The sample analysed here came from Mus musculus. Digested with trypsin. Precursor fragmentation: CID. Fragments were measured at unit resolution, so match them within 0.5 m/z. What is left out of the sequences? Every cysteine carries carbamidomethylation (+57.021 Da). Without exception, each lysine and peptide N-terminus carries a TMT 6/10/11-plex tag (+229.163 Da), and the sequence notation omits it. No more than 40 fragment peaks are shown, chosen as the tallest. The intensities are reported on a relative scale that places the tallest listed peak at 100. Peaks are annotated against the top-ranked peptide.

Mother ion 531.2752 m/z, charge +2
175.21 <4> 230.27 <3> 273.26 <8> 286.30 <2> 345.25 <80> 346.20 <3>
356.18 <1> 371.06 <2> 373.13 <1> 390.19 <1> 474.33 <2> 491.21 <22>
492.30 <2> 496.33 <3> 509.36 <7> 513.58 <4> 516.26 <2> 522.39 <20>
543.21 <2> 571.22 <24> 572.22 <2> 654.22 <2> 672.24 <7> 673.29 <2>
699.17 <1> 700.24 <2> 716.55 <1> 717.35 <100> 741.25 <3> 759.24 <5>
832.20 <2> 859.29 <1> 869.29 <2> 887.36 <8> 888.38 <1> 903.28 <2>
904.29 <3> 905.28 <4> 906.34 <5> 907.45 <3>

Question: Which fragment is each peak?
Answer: y6 = 717.35, b1 = 345.25, b3 = 571.22, y4 = 491.21, p-H2O²⁺ = 522.39, b6 = 887.36, b4 = 672.24, b5 = 759.24, y1 = 175.21, b5-H2O = 741.25, b4-H2O = 654.22, y4 M+1 = 492.30, b6-H2O = 869.29, a3 = 543.21, b3 M+1 = 572.22, b4 M+1 = 673.29, y3 = 390.19, b6 M+1 = 888.38

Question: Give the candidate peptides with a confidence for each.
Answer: DPETSQR
Posterior probability: 0.99